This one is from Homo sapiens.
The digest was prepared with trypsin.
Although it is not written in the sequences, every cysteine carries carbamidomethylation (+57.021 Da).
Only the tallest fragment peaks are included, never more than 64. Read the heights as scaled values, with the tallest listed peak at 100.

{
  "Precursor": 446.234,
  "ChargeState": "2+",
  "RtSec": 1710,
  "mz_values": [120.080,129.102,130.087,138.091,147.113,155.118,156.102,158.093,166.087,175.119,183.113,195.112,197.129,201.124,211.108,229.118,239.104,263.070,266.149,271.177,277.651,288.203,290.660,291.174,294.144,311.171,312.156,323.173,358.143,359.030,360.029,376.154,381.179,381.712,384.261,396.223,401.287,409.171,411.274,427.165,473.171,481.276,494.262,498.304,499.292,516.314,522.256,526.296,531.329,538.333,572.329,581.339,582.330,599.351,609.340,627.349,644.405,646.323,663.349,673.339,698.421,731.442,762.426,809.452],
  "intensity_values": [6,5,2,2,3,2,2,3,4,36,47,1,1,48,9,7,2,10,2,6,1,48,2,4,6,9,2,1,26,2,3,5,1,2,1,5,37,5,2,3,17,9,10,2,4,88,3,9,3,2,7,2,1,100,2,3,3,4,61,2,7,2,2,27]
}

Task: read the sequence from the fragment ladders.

The precursor m/z of 446.234 at charge 2+ translates to a neutral mass of 890.453 Da.

y series, C-terminal residue first, counted from water plus a proton (19.018):
y1 175.119: +156.101 = R
y2 288.203: +113.084 = L/I
y3 401.287: +113.084 = L/I
y4 516.314: +115.027 = D
y5 663.349: +147.035 = M(+15.99)
Subtracting the last y ion from MH+: 228.11 = a gap that could be D + L/I, or E + V, or M + P

Start at 1.007 (a proton) and follow the b series from the N-terminus:
b2 229.118: +228.111 = a gap that could be D + L/I, or E + V, or M + P
b3 376.154: +147.036 = M(+15.99)

These singly charged ions give only part of the sequence: (228.111 Da)M(ox)DLLR. Mass does not tell L from I, so L stands for either.

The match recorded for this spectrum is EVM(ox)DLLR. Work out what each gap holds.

Gap 228.111 -> EV (228.111)
Whole peptide: calculated 890.453 Da, measured 890.453.

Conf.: high
Annotation:
158.093: y(1)-NH3+
175.119: y(1)+
201.124: a(2)+
211.108: b(2)-H2O+
229.118: b(2)+
263.070: internal M(ox)D
271.177: y(2)-NH3+
288.203: y(2)+
312.156: b(3)-CH4SO+
323.173: y(5)-H2O++
358.143: b(3)-H2O+
376.154: b(3)+
381.712: y(6)++
384.261: y(3)-NH3+
401.287: y(3)+
473.171: b(4)-H2O+
498.304: y(4)-H2O+
499.292: y(4)-NH3+
516.314: y(4)+
599.351: y(5)-CH4SO+
646.323: y(5)-NH3+
663.349: y(5)+
698.421: y(6)-CH4SO+